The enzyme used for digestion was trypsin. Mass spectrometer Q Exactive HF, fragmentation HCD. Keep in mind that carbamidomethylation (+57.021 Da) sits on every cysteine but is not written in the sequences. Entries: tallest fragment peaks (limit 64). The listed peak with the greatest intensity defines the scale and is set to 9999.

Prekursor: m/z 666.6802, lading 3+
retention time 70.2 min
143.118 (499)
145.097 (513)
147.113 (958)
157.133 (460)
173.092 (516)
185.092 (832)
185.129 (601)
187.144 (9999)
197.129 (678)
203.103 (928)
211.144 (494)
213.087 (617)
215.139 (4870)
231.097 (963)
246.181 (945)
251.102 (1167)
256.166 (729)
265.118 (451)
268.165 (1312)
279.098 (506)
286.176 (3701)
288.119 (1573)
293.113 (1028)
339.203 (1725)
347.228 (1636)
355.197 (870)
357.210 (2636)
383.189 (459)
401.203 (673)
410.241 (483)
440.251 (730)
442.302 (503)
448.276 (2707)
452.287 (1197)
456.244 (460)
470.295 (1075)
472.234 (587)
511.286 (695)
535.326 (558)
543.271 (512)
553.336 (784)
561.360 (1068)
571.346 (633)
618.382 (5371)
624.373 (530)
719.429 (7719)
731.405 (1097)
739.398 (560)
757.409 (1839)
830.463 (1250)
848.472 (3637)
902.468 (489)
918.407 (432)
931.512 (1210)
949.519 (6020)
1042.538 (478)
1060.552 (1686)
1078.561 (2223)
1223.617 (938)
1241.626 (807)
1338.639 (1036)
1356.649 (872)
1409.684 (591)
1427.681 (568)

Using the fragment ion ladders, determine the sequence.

Precursor (3+) at m/z 666.6802: neutral mass 1997.019 Da.

Start at 19.018 (water plus a proton) and follow the y series from the C-terminus:
y1 147.113: +128.095 = K
y2 246.181: +99.068 = V
y3 347.228: +101.047 = T
y4 448.276: +101.048 = T
y5 561.360: +113.084 = L/I
y6 618.382: +57.022 = G
y7 719.429: +101.047 = T
y8 848.472: +129.043 = E
y9 949.519: +101.047 = T
y10 1078.561: +129.042 = E
y11 1241.626: +163.065 = Y
y12 1356.649: +115.023 = D
y13 1427.681: +71.032 = A
Beyond the last y ion, up to the whole peptide (MH+): 570.35 = an unread stretch

b ions in order from the N-terminus, measured from a proton (1.007):
b2 215.139: +214.132 = a gap that fits L/I + T (order open)
b3 286.176: +71.037 = A
b4 357.210: +71.034 = A
b5 470.295: +113.085 = L/I
b6 571.346: +101.051 = T
b? 757.409: +186.063 = a gap that fits W, or A + D, or E + G (order open)

Reading, N- to C-terminus: <214.132>AALTADYETETGLTTVK (unresolved stretches are given as masses). L is written for L/I.

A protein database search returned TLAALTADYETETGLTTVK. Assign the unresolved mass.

TL accounts for the 214.132 gap (calc. 214.132).
The peptide's calculated mass is 1997.020 Da.

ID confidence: 99%
Labelled peaks: 147.113 y1; 246.181 y2; 347.228 y3; 448.276 y4; 561.360 y5; 618.382 y6; 719.429 y7; 848.472 y8; 949.519 y9; 1078.561 y10; 1241.626 y11; 1356.649 y12; 1427.681 y13; 215.139 b2; 286.176 b3; 357.210 b4; 470.295 b5; 571.346 b6; 757.409 b8; 830.463 y8-H2O; 931.512 y9-H2O; 1060.552 y10-H2O; 1223.617 y11-H2O; 1338.639 y12-H2O; 1409.684 y13-H2O; 197.129 b2-H2O; 268.165 b3-H2O; 339.203 b4-H2O; 452.287 b5-H2O; 553.336 b6-H2O; 624.373 b7-H2O; 739.398 b8-H2O; 902.468 b9-H2O; 187.144 a2; 442.302 a5; 145.097 internal TA-CO; 157.133 internal LA-CO; 173.092 internal TA; 185.092 internal TT-H2O; 185.129 internal LA; 203.103 internal TT; 213.087 internal ET-H2O; 231.097 internal ET; 251.102 internal DY-CO; 256.166 internal LAA; 265.118 internal YE-CO; 279.098 internal DY; 288.119 internal TAD; 293.113 internal YE; 401.203 internal LTAD